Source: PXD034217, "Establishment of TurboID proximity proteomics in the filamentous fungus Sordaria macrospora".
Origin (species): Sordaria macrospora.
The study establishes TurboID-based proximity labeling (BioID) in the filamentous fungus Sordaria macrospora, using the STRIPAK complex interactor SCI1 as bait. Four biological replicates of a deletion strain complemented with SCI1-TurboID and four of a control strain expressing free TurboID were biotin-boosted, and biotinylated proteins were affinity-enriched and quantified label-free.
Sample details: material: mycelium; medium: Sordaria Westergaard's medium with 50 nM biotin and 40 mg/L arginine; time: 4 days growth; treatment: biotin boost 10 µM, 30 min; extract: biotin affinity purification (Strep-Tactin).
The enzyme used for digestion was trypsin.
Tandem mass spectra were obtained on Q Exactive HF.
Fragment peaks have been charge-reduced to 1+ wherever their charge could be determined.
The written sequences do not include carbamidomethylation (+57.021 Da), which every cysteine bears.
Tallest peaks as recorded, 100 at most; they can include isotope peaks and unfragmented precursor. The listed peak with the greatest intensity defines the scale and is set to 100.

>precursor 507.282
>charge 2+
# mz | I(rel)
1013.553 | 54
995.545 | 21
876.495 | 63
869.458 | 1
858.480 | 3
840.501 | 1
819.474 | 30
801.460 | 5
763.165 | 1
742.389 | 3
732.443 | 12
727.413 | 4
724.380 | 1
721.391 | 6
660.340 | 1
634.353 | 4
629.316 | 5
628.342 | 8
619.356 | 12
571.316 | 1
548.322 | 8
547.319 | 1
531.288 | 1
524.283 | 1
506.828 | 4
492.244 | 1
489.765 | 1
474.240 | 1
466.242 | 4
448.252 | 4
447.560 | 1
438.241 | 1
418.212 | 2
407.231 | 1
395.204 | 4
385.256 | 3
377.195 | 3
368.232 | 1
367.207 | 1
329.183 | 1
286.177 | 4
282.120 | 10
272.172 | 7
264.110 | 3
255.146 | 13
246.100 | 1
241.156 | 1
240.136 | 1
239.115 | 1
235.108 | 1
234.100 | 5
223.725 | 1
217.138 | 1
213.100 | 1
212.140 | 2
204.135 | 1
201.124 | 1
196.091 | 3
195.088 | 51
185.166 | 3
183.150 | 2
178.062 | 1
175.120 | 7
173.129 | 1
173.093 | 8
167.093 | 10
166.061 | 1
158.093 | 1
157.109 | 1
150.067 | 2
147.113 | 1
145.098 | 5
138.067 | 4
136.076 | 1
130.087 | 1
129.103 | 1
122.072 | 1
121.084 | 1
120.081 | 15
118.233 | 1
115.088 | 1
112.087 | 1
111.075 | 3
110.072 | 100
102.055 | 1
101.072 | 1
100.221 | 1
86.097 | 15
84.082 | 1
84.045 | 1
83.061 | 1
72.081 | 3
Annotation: 110.072: H immonium, 876.495: y8, 1013.553: precursor, 195.088: b2, 819.474: y7, 86.097: L/I immonium, 255.146: y2-NH3, 619.356: y5, 732.443: y6, 282.120: b3, 167.093: a2, 548.322: y4, 175.120: y1, 272.172: y2, 801.460: y7-H2O, 466.242: b5, 395.204: b4, 196.091: b2 iso1, 111.075: H immonium iso1, 264.110: b3-H2O, 858.480: y8-H2O, 377.195: b4-H2O, 385.256: y3, 742.389: b7, 136.076: Y immonium, 112.087: R-NH3 immonium, 158.093: y1-NH3, 201.124: internal SL, 235.108: internal AY, 329.183: internal GSLA, 367.207: a4, 368.232: y3-NH3, 531.288: y4-NH3, 724.380: b7-H2O, 173.129: internal SL-CO, 157.109: y1-H2O
Peptide matches: {"HGSLAYLPR": "99%"}
Mods: none; Formula: C46H72N14O12; Monoisotopic mass: 1012.5454 Da; Bond coverage: 8 of 8; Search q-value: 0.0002; Source protein: Large ribosomal subunit protein uL3 (SMACR_04198, A0A8S8ZHN6); Location: 11-19; Protein's organism: Sordaria macrospora; Measured neutral mass: 1012.549 Da; Stretches of unproven order: none